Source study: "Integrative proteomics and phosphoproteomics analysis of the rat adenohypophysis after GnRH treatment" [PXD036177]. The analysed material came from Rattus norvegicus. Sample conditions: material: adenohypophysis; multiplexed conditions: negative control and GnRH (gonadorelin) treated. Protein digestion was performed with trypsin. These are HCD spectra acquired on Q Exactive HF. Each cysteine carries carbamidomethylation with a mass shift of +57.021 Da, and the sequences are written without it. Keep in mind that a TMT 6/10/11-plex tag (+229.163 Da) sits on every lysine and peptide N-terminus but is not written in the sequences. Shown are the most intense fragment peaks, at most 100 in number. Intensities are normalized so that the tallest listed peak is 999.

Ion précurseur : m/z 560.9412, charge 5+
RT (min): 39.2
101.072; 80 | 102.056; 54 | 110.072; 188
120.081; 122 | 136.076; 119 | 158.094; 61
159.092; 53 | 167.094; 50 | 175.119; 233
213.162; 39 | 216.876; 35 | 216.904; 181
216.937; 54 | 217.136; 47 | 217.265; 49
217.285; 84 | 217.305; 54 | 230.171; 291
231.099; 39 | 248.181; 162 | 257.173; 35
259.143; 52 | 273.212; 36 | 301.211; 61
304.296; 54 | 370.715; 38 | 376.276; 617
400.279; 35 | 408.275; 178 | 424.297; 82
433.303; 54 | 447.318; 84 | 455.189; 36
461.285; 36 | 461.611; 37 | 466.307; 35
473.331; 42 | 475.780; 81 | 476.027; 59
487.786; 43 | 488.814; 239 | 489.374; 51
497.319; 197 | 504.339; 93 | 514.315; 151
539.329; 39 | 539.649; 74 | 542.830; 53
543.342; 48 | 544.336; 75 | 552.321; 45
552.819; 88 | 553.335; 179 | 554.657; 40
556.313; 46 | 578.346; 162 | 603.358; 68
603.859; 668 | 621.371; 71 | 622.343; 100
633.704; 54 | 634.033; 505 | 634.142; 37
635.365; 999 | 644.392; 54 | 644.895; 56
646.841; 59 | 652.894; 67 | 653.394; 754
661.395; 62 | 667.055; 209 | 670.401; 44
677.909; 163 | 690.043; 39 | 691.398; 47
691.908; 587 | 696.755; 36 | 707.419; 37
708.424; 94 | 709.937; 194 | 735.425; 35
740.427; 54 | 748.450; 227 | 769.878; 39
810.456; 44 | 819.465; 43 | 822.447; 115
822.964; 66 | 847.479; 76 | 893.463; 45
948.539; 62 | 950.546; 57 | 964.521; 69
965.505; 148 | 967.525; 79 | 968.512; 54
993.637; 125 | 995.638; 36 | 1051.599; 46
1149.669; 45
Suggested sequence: DLKPN[Deamidated]GANILVTEENKK, 0.98
Modified residues: deamidation on N5 | Elemental formula: C113[13C]16H218N26[15N]4O37 | Calculated mass: 2799.6517 Da | Bond coverage: 12 of 16 | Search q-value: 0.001 | Precursor neutral mass: 2799.670 Da | Residues the ladder does not order: D1-K3, P4-N5, N15-K16
Identified fragments: y1+ at 376.276 | y3++ at 424.297 | y4++ at 488.814 | y5++ at 553.335 | y6++ at 603.859 | y7++ at 653.394 | y8++ at 709.937 | b3++ at 408.275 | b5++ at 514.315 | b6++ at 542.830 | b7++ at 578.346 | b8++ at 635.365 | b9++ at 691.908 | b10++ at 748.450 | y5-H2O++ at 544.336 | y7-H2O++ at 644.392 | LV internal at 213.162 | TE internal at 231.099 | PN[Deamidated]GAN internal at 455.189 | imm. E at 102.056 | cleaved tag at 230.171 | y7-H2O++ isotope at 644.895